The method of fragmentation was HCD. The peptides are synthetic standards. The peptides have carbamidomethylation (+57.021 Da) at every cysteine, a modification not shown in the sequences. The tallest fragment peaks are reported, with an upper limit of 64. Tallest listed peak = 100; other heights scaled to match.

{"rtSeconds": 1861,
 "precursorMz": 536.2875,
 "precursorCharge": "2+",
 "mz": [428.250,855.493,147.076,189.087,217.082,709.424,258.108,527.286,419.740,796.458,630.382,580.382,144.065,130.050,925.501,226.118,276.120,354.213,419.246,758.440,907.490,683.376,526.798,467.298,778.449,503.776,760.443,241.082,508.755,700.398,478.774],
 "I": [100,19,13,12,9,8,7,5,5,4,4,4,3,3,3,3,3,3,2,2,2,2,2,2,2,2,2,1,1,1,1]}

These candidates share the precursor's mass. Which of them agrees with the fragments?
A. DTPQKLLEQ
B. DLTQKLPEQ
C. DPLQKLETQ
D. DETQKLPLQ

A: DTPQKLLEQ.

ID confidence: high, 99%
Ions assigned:
y1-17: 130.050
y1: 147.076
a2: 189.087
b2: 217.082
internal PQ: 226.118
y2-18: 258.108
y2: 276.120
internal PQK: 354.213
y7-18(2+): 419.246
y7-17(2+): 419.740
y7(2+): 428.250
internal PQKL: 467.298
y8(2+): 478.774
precursor-18(2+): 527.286
internal PQKLL: 580.382
y5: 630.382
b6: 683.376
internal PQKLLE: 709.424
y6: 758.440
b7-18: 778.449
b7: 796.458
y7: 855.493
b8-18: 907.490
b8: 925.501